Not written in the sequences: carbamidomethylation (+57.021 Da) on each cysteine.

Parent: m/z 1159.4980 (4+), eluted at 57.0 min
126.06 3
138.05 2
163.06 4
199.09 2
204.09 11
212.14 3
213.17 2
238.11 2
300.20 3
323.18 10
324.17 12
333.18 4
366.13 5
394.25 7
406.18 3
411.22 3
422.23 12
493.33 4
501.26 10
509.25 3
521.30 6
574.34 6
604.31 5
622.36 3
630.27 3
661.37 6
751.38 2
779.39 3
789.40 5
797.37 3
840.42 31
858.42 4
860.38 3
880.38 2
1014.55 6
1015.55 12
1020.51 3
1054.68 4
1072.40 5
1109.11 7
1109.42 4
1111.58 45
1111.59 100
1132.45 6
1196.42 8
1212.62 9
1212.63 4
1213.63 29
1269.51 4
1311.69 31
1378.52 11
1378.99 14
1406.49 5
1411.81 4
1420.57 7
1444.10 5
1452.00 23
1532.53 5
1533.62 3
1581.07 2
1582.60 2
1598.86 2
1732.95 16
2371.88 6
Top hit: CIPASFHCDEESDCPDRSDEFGCMPPQVVTPPQQSIQASR
Chance of being right: 0.60
Lower-ranked matches: none close
Measured neutral mass: 4633.963 Da
What each peak is:
y5	574.34
int. PPQVVT	622.36
y6	661.37
y9	1014.55
y10	1111.58
y11	1212.63
y12	1311.69
b24^2	1452.00
y16	1732.95

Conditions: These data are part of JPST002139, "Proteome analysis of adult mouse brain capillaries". Taxon: Mus musculus. Enzyme used for proteolysis: trypsin. The data come from TripleTOF 5600.